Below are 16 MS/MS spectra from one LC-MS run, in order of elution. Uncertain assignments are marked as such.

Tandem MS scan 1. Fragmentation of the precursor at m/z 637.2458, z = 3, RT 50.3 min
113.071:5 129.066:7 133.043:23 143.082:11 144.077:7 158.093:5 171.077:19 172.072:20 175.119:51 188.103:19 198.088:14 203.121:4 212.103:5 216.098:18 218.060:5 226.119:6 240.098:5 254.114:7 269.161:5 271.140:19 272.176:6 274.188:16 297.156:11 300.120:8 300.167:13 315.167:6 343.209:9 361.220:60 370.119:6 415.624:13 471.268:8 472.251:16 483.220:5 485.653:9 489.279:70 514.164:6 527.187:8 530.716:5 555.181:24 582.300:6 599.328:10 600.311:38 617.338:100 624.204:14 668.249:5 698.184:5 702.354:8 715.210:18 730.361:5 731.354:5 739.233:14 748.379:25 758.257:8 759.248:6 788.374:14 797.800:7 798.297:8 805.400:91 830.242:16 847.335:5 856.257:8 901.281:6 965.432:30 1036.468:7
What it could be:
1. NTVMEC[Carbamidomethyl]DAC[Carbamidomethyl]GMQQSVR plus an aluminium ion in place of three protons (+23.958 Da), site not determined - good
Identified fragments: {"175.119": "y1", "274.188": "y2", "361.220": "y3", "489.279": "y4", "617.338": "y5", "748.379": "y6", "805.400": "y7", "965.432": "y8", "483.220": "y8++", "1036.468": "y9", "216.098": "b2", "315.167": "b3", "158.093": "y1-NH3", "343.209": "y3-H2O", "471.268": "y4-H2O", "472.251": "y4-NH3", "599.328": "y5-H2O", "600.311": "y5-NH3", "300.167": "y5-H2O++", "731.354": "y6-NH3", "788.374": "y7-NH3", "198.088": "b2-H2O", "297.156": "b3-H2O", "856.257": "b7-H2O", "188.103": "a2", "218.060": "int. C[Carbamidomethyl]G", "133.043": "imm. C(cam)"}

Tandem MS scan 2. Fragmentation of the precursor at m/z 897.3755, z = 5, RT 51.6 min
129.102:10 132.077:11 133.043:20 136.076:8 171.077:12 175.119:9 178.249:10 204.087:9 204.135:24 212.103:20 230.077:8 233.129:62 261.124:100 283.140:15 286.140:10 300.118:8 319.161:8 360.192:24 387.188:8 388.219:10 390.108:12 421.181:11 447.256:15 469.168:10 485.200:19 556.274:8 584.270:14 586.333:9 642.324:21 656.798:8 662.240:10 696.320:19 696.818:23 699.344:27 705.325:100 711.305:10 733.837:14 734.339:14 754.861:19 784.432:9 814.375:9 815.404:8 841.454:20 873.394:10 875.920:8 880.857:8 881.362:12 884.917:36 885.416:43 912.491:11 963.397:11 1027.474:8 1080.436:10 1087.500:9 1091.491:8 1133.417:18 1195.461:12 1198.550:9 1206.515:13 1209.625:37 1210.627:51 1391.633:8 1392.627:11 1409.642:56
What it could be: not identified

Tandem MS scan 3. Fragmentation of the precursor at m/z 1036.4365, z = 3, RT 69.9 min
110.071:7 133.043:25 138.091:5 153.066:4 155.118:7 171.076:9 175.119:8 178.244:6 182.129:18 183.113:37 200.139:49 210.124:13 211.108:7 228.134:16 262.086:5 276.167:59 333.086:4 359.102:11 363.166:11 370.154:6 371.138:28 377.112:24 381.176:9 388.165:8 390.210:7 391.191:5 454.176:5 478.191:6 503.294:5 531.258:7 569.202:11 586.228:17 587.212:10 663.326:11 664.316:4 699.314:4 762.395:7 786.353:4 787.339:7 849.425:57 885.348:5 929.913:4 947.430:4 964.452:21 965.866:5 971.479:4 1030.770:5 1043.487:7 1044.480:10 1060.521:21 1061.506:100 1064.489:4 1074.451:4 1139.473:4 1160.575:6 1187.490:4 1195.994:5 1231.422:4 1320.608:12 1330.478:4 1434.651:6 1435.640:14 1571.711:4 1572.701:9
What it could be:
1. QVC[Carbamidomethyl]TDINEC[Carbamidomethyl]ETGQ[Deamidated]HNC[Carbamidomethyl]VPN[Deamidated]SVC[Carbamidomethyl]INTR - tentative
2. QVC[Carbamidomethyl]TDINEC[Carbamidomethyl]ETGQHN[Deamidated]C[Carbamidomethyl]VPN[Deamidated]SVC[Carbamidomethyl]INTR - speculative
The site of the modification is ambiguous.
Identified fragments (best match): {"175.119": "y1", "276.167": "y2", "390.210": "y3", "503.294": "y4", "663.326": "y5", "762.395": "y6", "849.425": "y7", "964.452": "y8", "1061.506": "y9", "531.258": "y9++", "1160.575": "y10", "1320.608": "y11", "1434.651": "y12", "1571.711": "y13", "786.353": "y13++", "929.913": "y16++", "1074.451": "y18++", "1195.994": "y20++", "228.134": "b2", "388.165": "b3", "947.430": "y8-NH3", "1043.487": "y9-H2O", "1044.480": "y9-NH3", "1187.490": "y20-NH3++", "210.124": "b2-H2O", "211.108": "b2-NH3", "370.154": "b3-H2O", "371.138": "b3-NH3", "586.228": "b5-H2O", "587.212": "b5-NH3", "699.314": "b6-H2O", "885.348": "b15-H2O++", "200.139": "a2", "1030.770": "precursor-NH3+++", "262.086": "int. C[Carbamidomethyl]T", "359.102": "int. C[Carbamidomethyl]TD-H2O", "377.112": "int. C[Carbamidomethyl]TD", "110.071": "imm. H", "133.043": "imm. C(cam)"}

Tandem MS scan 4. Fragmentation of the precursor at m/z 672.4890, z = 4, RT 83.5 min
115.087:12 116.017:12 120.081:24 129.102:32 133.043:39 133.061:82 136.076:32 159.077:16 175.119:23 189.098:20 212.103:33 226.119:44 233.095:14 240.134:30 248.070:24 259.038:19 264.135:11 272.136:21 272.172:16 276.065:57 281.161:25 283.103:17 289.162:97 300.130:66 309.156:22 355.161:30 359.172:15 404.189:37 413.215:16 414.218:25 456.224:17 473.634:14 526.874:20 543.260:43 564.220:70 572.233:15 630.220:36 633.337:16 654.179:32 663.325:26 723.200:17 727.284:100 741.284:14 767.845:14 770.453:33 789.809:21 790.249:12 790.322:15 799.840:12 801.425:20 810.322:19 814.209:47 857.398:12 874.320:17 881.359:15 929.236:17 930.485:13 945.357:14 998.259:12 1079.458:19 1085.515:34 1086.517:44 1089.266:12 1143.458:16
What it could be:
1. DC[Carbamidomethyl]PQEC[Carbamidomethyl]DC[Carbamidomethyl]PPNFPTAM[Oxidation]YC[Carbamidomethyl]DNR plus an aluminium ion in place of three protons (+23.958 Da), site not determined - good
Identified fragments: {"175.119": "y1", "289.162": "y2", "404.189": "y3", "564.220": "y4", "727.284": "y5", "874.320": "y6", "945.357": "y7", "1143.458": "y9", "572.233": "y9++", "799.840": "y13++", "276.065": "b2", "654.179": "b5", "814.209": "b6", "929.236": "b7", "1089.266": "b8", "272.136": "y2-NH3", "810.322": "y6-CH4SO", "881.359": "y7-CH4SO", "1079.458": "y9-CH4SO", "767.845": "y13-CH4SO++", "248.070": "a2", "309.156": "int. PPN", "359.172": "int. PNF", "456.224": "int. PPNF", "120.081": "imm. F", "133.043": "imm. C(cam)", "136.076": "imm. Y"}

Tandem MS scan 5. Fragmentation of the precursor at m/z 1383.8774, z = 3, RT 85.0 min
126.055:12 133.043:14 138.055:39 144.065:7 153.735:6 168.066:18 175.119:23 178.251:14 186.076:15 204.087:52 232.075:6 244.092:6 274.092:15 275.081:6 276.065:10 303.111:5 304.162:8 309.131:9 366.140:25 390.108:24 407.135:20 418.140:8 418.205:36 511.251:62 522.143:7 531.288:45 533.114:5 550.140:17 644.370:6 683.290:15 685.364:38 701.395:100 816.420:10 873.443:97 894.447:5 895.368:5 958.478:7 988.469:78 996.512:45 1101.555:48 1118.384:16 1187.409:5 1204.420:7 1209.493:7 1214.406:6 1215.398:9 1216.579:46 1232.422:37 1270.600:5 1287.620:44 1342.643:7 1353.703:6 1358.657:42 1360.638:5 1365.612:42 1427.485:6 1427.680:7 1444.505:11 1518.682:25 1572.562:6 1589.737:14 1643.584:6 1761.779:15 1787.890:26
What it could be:
1. C[Carbamidomethyl]DNC[Carbamidomethyl]PYNH[Carbamidomethyl]NPDQADTDNNGEGDAC[Carbamidomethyl]AADIDGDGILNER - fair
Identified fragments: {"175.119": "y1", "304.162": "y2", "418.205": "y3", "531.288": "y4", "644.370": "y5", "701.395": "y6", "816.420": "y7", "873.443": "y8", "988.469": "y9", "1101.555": "y10", "1216.579": "y11", "1287.620": "y12", "1358.657": "y13", "1518.682": "y14", "1589.737": "y15", "1761.779": "y17", "276.065": "b2", "390.108": "b3", "550.140": "b4", "1118.384": "b8", "1232.422": "b9", "1444.505": "b11", "1572.562": "b12", "1643.584": "b13", "1270.600": "y12-NH3", "533.114": "b4-NH3", "1214.406": "b9-H2O", "1215.398": "b9-NH3", "1427.485": "b11-NH3", "133.043": "a1", "522.143": "a4", "1204.420": "a9", "232.075": "int. AC[Carbamidomethyl]", "244.092": "int. DQ", "275.081": "int. NC[Carbamidomethyl]", "303.111": "int. AC[Carbamidomethyl]A", "309.131": "int. NH[Carbamidomethyl]", "418.140": "int. DAC[Carbamidomethyl]A", "683.290": "int. PYNH[Carbamidomethyl]N"}

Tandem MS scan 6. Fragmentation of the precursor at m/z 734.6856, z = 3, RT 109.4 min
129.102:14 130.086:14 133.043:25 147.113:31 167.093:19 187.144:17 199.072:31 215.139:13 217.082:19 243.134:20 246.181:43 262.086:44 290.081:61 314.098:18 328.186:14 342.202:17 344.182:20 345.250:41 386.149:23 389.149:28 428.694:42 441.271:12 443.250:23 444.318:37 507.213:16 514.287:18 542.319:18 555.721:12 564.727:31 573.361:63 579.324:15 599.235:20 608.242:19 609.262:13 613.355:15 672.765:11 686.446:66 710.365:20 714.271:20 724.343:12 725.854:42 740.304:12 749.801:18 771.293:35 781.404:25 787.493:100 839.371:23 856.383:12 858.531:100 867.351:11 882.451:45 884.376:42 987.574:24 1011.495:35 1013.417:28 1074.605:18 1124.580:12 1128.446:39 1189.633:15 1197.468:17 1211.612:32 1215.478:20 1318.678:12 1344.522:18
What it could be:
1. C[Carbamidomethyl]EVMH[Carbamidomethyl]GIEDSEATLEVVVK - fair
2. C[Carbamidomethyl]EVM[Carbamidomethyl]HGIEDSEATLEVVVK - speculative
The site of the modification is ambiguous.
Identified fragments (best match): {"147.113": "y1", "246.181": "y2", "345.250": "y3", "444.318": "y4", "573.361": "y5", "686.446": "y6", "787.493": "y7", "858.531": "y8", "987.574": "y9", "1074.605": "y10", "1189.633": "y11", "1318.678": "y12", "290.081": "b2", "389.149": "b3", "714.271": "b5", "771.293": "b6", "386.149": "b6++", "884.376": "b7", "1013.417": "b8", "507.213": "b8++", "1128.446": "b9", "564.727": "b9++", "1215.478": "b10", "608.242": "b10++", "1344.522": "b11", "672.765": "b11++", "129.102": "y1-H2O", "130.086": "y1-NH3", "555.721": "b9-H2O++", "1197.468": "b10-H2O", "599.235": "b10-H2O++", "749.801": "b13-H2O++", "133.043": "a1", "262.086": "a2", "856.383": "a7", "187.144": "int. TL-CO", "199.072": "int. SE-H2O", "215.139": "int. TL", "217.082": "int. SE", "243.134": "int. IE", "328.186": "int. EVV", "342.202": "int. LEV", "344.182": "int. TLE", "441.271": "int. LEVV", "443.250": "int. TLEV"}

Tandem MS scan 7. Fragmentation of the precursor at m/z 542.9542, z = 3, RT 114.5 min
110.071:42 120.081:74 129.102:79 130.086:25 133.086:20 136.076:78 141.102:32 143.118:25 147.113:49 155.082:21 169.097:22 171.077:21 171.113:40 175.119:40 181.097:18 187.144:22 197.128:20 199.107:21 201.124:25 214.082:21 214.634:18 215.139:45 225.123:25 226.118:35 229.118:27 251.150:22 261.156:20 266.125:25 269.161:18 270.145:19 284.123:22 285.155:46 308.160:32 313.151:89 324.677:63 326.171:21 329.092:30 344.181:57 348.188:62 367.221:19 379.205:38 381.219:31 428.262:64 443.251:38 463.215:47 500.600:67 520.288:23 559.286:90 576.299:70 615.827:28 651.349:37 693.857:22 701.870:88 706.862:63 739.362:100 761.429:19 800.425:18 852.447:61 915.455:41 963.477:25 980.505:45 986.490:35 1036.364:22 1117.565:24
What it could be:
1. [Formyl]-VPTAIHQLYLDSNK - fair
Identified fragments: {"147.113": "y1", "261.156": "y2", "348.188": "y3", "463.215": "y4", "576.299": "y5", "739.362": "y6", "852.447": "y7", "980.505": "y8", "1117.565": "y9", "559.286": "y9++", "615.827": "y10++", "651.349": "y11++", "701.870": "y12++", "500.600": "y13+++", "225.123": "b2", "326.171": "b3", "129.102": "y1-H2O", "130.086": "y1-NH3", "963.477": "y8-NH3", "308.160": "b3-H2O", "197.128": "a2", "171.113": "int. PT-CO", "181.097": "int. PT-H2O", "199.107": "int. PT", "201.124": "int. LD-CO", "229.118": "int. LD", "251.150": "int. IH", "266.125": "int. HQ", "270.145": "int. PTA", "520.288": "int. PTAIH", "110.071": "imm. H", "136.076": "imm. Y"}

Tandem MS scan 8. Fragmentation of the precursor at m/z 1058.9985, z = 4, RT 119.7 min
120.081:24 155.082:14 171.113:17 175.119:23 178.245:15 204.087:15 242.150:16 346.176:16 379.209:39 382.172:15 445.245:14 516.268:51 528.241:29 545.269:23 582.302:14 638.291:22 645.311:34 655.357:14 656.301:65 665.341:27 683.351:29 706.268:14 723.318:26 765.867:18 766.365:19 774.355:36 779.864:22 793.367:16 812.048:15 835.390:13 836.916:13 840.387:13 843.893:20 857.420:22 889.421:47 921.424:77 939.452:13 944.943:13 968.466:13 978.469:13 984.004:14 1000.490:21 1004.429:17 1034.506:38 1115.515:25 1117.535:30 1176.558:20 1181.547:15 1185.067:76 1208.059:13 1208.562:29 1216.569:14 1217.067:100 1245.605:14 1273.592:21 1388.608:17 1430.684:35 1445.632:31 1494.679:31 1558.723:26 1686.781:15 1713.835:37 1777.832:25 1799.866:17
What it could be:
1. TPFVTHPGYDTGN[Deamidated]GIQLPGTSGQQPSVGQQM[Oxidation]IFEEHGFR selected as M+1 - good
Backbone bonds with an ion: 22 of 38
Identified fragments: {"175.119": "y1", "379.209": "y3", "516.268": "y4", "645.311": "y5", "774.355": "y6", "921.424": "y7", "1034.506": "y8", "1181.547": "y9", "1494.679": "y12", "1777.832": "y15", "889.421": "y15++", "1217.067": "y22++", "346.176": "b3", "445.245": "b4", "683.351": "b6", "1000.490": "b9", "1115.515": "b10", "1216.569": "b11", "1273.592": "b12", "1388.608": "b13", "1445.632": "b14", "723.318": "b14++", "1558.723": "b15", "779.864": "b15++", "1686.781": "b16", "843.893": "b16++", "1799.866": "b17", "1245.605": "y10-CH4SO", "1430.684": "y12-CH4SO", "1713.835": "y15-CH4SO", "857.420": "y15-CH4SO++", "944.943": "y16-NH3++", "1185.067": "y22-CH4SO++", "1208.059": "y22-H2O++", "1208.562": "y22-NH3++", "665.341": "b6-H2O", "968.466": "b19-H2O++", "171.113": "a2", "655.357": "a6", "155.082": "int. PG", "242.150": "int. IQ", "528.241": "int. PGTSGQ", "582.302": "int. PFVTH", "120.081": "imm. F"}

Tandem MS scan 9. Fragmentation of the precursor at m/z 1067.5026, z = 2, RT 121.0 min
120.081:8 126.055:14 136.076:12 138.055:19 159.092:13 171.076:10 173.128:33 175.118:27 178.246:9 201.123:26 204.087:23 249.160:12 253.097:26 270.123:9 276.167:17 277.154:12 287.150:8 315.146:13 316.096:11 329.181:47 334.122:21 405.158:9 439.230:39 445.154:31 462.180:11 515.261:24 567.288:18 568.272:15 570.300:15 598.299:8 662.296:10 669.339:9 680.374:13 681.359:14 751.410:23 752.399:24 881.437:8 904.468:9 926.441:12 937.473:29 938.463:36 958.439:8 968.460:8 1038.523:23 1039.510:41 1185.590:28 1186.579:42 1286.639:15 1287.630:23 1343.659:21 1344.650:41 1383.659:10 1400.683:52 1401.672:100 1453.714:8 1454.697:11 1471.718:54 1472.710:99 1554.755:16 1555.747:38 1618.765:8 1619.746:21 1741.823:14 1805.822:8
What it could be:
1. SLQWM[Oxidation]AGGTFTGEALQ[Deamidated]YTR - good
Precursor mass error: +3.3 ppm | Backbone bonds with an ion: 17 of 18
Identified fragments: {"175.118": "y1", "276.167": "y2", "439.230": "y3", "568.272": "y4", "681.359": "y5", "752.399": "y6", "881.437": "y7", "938.463": "y8", "1039.510": "y9", "1186.579": "y10", "1287.630": "y11", "1344.650": "y12", "1401.672": "y13", "1472.710": "y14", "1619.746": "y15", "1805.822": "y16", "201.123": "b2", "329.181": "b3", "515.261": "b4", "662.296": "b5", "1383.659": "y13-H2O", "1454.697": "y14-H2O", "1555.747": "y15-CH4SO", "1741.823": "y16-CH4SO", "958.439": "y17-H2O++", "598.299": "b5-CH4SO", "669.339": "b6-CH4SO", "173.128": "a2", "287.150": "int. QW-CO", "315.146": "int. QW", "334.122": "int. WM[Oxidation]", "405.158": "int. WM[Oxidation]A", "462.180": "int. QWM[Oxidation]", "120.081": "imm. F", "136.076": "imm. Y", "159.092": "imm. W"}

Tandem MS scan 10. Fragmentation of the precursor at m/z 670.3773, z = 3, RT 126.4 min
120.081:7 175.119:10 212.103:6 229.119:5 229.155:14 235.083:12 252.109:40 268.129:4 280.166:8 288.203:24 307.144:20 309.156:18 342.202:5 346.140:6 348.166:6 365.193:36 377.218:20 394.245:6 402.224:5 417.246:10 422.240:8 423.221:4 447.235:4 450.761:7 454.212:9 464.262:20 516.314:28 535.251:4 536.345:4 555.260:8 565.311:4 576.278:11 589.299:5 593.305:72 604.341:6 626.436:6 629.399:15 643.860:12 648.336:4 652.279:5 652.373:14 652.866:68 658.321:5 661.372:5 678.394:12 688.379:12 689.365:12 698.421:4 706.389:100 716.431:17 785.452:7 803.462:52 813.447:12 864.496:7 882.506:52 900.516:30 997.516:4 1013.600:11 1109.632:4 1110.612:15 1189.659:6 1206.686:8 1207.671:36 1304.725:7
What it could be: no confident match

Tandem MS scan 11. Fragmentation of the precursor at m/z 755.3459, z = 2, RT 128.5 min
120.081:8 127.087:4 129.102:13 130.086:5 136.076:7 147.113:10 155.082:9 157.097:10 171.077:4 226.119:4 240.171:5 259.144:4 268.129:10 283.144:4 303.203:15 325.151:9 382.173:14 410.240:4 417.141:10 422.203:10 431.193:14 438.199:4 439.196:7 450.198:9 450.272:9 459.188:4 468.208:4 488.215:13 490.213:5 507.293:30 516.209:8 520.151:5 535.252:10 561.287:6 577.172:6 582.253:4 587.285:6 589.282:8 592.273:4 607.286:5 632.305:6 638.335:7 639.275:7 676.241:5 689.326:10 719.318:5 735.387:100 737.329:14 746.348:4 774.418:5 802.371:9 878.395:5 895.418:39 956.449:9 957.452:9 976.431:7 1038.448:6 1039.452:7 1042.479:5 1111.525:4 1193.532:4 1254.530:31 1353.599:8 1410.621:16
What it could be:
1. VGVN[Ammonia-loss]DFC[Carbamidomethyl]PMGFGVK - fair
Identified fragments: {"147.113": "y1", "303.203": "y3", "450.272": "y4", "507.293": "y5", "638.335": "y6", "735.387": "y7", "895.418": "y8", "1042.479": "y9", "1254.530": "y11", "1353.599": "y12", "1410.621": "y13", "157.097": "b2", "468.208": "b5", "130.086": "y1-NH3", "878.395": "y8-NH3", "450.198": "b5-H2O", "129.102": "a2", "746.348": "precursor-H2O++", "459.188": "int. VN[Ammonia-loss]DF", "490.213": "int. PMGFG", "520.151": "int. N[Ammonia-loss]DFC[Carbamidomethyl]", "589.282": "int. PMGFGV", "120.081": "imm. F"}

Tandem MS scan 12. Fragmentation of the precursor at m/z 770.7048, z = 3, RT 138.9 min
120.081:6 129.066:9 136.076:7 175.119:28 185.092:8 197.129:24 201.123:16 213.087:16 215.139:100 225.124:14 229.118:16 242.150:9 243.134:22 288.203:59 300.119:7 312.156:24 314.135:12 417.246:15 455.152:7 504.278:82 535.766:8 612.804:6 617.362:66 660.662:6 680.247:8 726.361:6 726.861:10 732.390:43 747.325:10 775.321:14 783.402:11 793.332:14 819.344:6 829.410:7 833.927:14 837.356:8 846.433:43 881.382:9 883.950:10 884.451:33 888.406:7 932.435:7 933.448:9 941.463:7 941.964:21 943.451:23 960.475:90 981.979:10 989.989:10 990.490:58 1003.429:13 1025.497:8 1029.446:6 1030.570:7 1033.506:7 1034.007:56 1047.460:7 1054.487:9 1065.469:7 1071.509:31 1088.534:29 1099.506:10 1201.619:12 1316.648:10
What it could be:
1. EISPDTTLLDLQNNDISELR, carrying an aluminium ion in place of three protons (+23.958 Da) at an undetermined site - good
Identified fragments: {"175.119": "y1", "288.203": "y2", "417.246": "y3", "504.278": "y4", "617.362": "y5", "732.390": "y6", "846.433": "y7", "960.475": "y8", "1088.534": "y9", "1201.619": "y10", "1316.648": "y11", "243.134": "b2", "881.382": "b8", "829.410": "y7-NH3", "943.451": "y8-NH3", "1071.509": "y9-NH3", "535.766": "y9-H2O++", "933.448": "y16-H2O++", "981.979": "y17-H2O++", "1025.497": "y18-H2O++", "225.124": "b2-H2O", "312.156": "b3-H2O", "215.139": "a2", "185.092": "int. SP", "201.123": "int. IS", "229.118": "int. LD", "242.150": "int. LQ"}

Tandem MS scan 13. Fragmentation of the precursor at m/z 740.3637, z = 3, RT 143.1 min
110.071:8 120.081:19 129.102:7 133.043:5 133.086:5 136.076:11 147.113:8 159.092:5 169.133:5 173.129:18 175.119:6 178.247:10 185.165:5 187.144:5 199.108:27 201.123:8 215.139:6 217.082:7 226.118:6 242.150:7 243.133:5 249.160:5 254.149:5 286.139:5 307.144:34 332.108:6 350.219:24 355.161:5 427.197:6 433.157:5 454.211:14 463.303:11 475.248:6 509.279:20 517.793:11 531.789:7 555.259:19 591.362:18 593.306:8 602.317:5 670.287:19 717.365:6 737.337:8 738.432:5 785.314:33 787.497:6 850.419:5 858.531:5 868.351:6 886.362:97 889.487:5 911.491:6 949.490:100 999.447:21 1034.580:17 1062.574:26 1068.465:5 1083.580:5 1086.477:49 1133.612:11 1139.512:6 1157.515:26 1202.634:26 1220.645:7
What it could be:
1. VIHLQFN[Ammonia-loss]NIASITDDTFC[Carbamidomethyl]K - speculative
2. VIHLQFNN[Ammonia-loss]IASITDDTFC[Carbamidomethyl]K - speculative
The site of the modification is ambiguous.
Identified fragments (best match): {"147.113": "y1", "307.144": "y2", "454.211": "y3", "555.259": "y4", "670.287": "y5", "785.314": "y6", "886.362": "y7", "999.447": "y8", "1086.477": "y9", "1157.515": "y10", "350.219": "b3", "463.303": "b4", "591.362": "b5", "738.432": "b6", "949.490": "b8", "475.248": "b8++", "1062.574": "b9", "531.789": "b9++", "1133.612": "b10", "1220.645": "b11", "129.102": "y1-H2O", "868.351": "y7-H2O", "1068.465": "y9-H2O", "1139.512": "y10-H2O", "1202.634": "b11-H2O", "602.317": "b11-NH3++", "185.165": "a2", "1034.580": "a9", "173.129": "int. SI-CO", "187.144": "int. IT-CO", "201.123": "int. SI", "215.139": "int. IT", "217.082": "int. TD", "242.150": "int. LQ", "332.108": "int. TDD", "433.157": "int. TDDT", "110.071": "imm. H", "120.081": "imm. F", "133.043": "imm. C(cam)"}

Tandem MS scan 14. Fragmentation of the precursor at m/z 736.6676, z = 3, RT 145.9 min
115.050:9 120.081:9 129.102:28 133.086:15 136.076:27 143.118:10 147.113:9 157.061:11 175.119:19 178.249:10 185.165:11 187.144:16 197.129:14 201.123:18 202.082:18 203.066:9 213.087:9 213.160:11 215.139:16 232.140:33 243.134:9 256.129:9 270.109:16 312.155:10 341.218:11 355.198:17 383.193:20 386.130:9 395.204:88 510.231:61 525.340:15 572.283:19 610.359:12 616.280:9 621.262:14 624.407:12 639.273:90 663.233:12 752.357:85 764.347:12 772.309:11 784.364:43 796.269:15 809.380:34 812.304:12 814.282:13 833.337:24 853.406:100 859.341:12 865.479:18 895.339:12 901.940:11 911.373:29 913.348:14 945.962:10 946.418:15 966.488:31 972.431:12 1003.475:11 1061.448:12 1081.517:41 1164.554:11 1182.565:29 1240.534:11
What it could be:
1. GGSDSDASLVITDLTLEDYGR and an aluminium ion in place of three protons (+23.958 Da), position not fixed by the fragments - good
Identified fragments: {"175.119": "y1", "232.140": "y2", "395.204": "y3", "510.231": "y4", "639.273": "y5", "752.357": "y6", "853.406": "y7", "966.488": "y8", "1081.517": "y9", "1182.565": "y10", "115.050": "b2", "202.082": "b3", "814.282": "b9", "913.348": "b10", "621.262": "y5-H2O", "1164.554": "y10-H2O", "796.269": "b9-H2O", "895.339": "b10-H2O", "185.165": "int. LV-CO", "187.144": "int. IT-CO", "197.129": "int. IT-H2O", "201.123": "int. SL", "203.066": "int. SD", "213.160": "int. LV", "215.139": "int. IT", "243.134": "int. LE", "136.076": "imm. Y"}

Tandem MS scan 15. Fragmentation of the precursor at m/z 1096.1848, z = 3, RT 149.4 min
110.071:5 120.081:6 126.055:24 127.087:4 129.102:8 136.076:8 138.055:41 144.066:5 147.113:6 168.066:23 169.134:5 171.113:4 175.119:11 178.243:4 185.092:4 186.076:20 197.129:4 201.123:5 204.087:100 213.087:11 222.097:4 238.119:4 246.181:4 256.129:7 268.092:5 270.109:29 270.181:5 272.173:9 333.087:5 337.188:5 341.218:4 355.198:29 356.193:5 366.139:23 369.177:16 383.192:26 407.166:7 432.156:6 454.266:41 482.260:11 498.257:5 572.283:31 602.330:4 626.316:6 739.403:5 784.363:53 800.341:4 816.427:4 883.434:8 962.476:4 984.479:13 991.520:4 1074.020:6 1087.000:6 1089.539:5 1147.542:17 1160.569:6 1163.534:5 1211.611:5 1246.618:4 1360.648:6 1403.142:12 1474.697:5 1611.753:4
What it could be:
1. VPDGLPSALEQLYM[Dioxidation]EHNNVYTVPDSYFR - speculative
Identified fragments: {"175.119": "y1", "572.283": "y4", "784.363": "y6", "883.434": "y7", "984.479": "y8", "1147.542": "y9", "1246.618": "y10", "1360.648": "y11", "1474.697": "y12", "1611.753": "y13", "1403.142": "y23++", "197.129": "b2", "369.177": "b4", "482.260": "b5", "169.134": "a2", "454.266": "a5", "238.119": "int. PSA-H2O", "256.129": "int. PSA", "270.109": "int. PDG", "355.198": "int. GLPS", "383.192": "int. PDGL", "498.257": "int. PSALE", "626.316": "int. PSALEQ", "110.071": "imm. H", "120.081": "imm. F", "136.076": "imm. Y"}

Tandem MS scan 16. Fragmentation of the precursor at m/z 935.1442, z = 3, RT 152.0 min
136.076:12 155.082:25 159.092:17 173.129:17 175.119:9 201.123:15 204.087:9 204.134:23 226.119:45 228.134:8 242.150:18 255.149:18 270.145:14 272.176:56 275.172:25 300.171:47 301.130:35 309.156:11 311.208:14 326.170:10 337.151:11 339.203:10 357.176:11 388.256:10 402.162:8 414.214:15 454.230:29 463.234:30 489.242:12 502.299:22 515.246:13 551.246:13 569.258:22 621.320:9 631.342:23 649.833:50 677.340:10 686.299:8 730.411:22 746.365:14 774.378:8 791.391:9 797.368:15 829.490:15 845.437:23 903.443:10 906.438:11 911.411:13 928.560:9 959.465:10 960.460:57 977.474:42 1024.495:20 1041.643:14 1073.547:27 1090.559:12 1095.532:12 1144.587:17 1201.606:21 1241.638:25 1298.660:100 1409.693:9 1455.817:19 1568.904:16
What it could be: no confident match

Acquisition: The sample was prepared from Homo sapiens. Sample conditions: material: intervertebral disc; extract: 4M guanidine hydrochloride extract, tryptic peptides; fraction: high pH reversed-phase fraction 2. Digestion protease: trypsin. Fragmentation: HCD; instrument: Orbitrap Fusion Lumos.